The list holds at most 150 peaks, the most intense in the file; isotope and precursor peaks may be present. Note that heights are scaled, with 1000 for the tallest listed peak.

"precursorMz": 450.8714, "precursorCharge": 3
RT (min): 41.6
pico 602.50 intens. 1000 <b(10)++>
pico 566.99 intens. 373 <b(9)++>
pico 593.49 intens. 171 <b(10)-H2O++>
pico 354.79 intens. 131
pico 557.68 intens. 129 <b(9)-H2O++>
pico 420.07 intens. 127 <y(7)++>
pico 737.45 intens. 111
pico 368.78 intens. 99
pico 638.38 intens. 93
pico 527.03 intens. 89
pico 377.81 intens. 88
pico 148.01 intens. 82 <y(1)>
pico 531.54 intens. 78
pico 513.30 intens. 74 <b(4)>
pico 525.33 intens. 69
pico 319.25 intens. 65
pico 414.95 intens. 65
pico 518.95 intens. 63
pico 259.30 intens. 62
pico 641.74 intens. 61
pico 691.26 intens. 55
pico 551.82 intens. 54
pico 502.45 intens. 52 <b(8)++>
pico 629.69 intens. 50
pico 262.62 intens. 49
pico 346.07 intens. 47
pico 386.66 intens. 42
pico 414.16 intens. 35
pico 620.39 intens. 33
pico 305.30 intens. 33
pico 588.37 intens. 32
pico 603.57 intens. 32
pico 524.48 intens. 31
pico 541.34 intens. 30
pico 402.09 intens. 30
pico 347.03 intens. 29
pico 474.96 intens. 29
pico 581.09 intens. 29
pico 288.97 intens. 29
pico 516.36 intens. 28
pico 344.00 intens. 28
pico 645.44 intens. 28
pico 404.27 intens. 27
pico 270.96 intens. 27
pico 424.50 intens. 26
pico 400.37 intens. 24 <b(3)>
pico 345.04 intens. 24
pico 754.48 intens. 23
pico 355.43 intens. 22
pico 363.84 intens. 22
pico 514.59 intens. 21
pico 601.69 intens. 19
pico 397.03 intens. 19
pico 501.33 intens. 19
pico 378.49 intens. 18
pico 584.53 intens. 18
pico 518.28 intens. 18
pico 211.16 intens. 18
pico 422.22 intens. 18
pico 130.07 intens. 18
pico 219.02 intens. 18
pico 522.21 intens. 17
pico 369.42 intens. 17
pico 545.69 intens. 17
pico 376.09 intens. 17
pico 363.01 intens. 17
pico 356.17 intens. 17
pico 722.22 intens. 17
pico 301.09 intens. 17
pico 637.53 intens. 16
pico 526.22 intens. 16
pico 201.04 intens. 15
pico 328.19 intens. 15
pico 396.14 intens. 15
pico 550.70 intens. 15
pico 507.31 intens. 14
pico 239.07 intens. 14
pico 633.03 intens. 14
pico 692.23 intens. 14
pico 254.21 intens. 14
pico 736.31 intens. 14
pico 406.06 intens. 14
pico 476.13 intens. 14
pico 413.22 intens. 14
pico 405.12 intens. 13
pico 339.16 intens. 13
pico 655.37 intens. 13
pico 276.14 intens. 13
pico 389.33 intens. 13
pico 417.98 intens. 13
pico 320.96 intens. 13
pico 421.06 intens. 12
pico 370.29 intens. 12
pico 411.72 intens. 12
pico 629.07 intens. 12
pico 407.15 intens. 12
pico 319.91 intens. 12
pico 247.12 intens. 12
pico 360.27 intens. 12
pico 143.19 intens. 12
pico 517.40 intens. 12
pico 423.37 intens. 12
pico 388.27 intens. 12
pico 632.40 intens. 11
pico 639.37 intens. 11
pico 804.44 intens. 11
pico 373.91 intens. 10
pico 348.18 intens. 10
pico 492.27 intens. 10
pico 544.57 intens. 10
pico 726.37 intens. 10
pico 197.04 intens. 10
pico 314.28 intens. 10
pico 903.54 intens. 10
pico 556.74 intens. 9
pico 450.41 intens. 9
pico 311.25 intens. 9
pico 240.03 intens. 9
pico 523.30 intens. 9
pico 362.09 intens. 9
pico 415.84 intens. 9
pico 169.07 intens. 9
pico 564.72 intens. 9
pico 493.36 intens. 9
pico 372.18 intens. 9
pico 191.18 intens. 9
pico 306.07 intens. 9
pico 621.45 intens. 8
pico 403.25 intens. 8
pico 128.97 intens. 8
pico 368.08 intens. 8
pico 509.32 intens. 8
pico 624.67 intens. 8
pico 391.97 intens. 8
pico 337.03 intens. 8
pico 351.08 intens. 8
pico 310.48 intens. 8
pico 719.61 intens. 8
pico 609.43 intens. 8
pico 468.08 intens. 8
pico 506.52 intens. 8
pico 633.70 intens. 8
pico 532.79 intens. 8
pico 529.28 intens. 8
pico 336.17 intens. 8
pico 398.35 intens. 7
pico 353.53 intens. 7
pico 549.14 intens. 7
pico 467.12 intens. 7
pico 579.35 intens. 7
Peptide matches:
* YHVIKSDC(cam)EAE	high
Theoretical neutral mass: 1349.5922 Da
Mass error: +0.2 ppm
Bond coverage: 5 of 10
Residues the ladder does not order: Y1-V3, K5-C8

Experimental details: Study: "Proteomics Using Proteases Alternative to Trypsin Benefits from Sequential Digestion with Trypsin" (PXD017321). Sample from Schizosaccharomyces pombe OY26. Cells lysed in RIPA with protease inhibitors, short in-gel run on 4-12% Bis-Tris gel, reduction/alkylation, in-gel digestion (AspN or GluC, 16 h), C18 StageTip desalting; nanoLC C18 110 min gradient, Orbitrap Elite, top-20 CID in ion trap. Digestion protease: Glu-C. Fragmentation by CID; spectra measured on LTQ Orbitrap Elite. Low-resolution MS/MS; allow 0.5 m/z on fragment masses.